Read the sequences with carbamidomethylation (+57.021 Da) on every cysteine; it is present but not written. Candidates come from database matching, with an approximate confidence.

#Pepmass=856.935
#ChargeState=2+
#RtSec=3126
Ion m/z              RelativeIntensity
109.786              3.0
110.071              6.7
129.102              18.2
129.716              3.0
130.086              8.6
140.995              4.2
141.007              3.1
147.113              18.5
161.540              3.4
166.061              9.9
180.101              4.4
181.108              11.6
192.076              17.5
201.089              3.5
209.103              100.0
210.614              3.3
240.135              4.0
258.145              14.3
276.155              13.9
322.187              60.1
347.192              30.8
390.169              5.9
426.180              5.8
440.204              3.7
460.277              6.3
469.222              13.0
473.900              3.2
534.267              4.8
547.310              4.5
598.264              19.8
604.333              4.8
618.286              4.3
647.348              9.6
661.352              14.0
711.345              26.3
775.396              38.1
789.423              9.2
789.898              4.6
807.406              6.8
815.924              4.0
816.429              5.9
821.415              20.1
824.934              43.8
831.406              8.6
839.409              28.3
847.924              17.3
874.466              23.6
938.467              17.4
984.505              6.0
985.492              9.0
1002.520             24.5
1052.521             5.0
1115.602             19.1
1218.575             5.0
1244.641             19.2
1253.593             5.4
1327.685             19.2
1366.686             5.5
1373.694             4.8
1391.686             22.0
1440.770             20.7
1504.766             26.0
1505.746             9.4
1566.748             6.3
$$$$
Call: AHLM(ox)EIQVNGGSIAEK, almost certain
Chemical formula: C72H121N21O25S
Intensity explained: 85%
Cleavages seen: 15 of 15
Protein's organism: Marchantia polymorpha
Fragment annotation: 110.071 = imm. H; 129.102 = y1-18; 130.086 = y1-17; 147.113 = y1; 181.108 = a2; 201.089 = int. AE; 209.103 = b2; 258.145 = y2-18; 276.155 = y2; 322.187 = b3; 347.192 = y3; 390.169 = int. LM(ox)E; 460.277 = y4; 469.222 = b4; 534.267 = b5-64; 547.310 = y5; 598.264 = b5; 604.333 = y6; 647.348 = b6-64; 661.352 = y7; 711.345 = b6; 775.396 = y8; 821.415 = y15^2+; 824.934 = precursor-64^2+; 839.409 = b7; 847.924 = precursor-18^2+; 874.466 = y9; 938.467 = b8; 984.505 = y10-18; 985.492 = y10-17; 1002.520 = y10; 1052.521 = b9; 1115.602 = y11; 1244.641 = y12; 1253.593 = b12; 1327.685 = y13-64; 1366.686 = b13; 1391.686 = y13; 1440.770 = y14-64; 1504.766 = y14; 1566.748 = b15

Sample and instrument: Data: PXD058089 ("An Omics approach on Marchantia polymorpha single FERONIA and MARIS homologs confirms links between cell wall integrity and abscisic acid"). This one is from Marchantia polymorpha. Conditions of this sample: run type: fraction series; material: thallus with rhizoids; pooled conditions: Tak-1, Tak-2, Mpfer-1, Mpmri-1; extract: strong cation exchange fractionation; fraction: SCX fraction 7. Protein cleavage by trypsin. The mass spectrometer used was Q Exactive Plus, with HCD as the fragmentation method.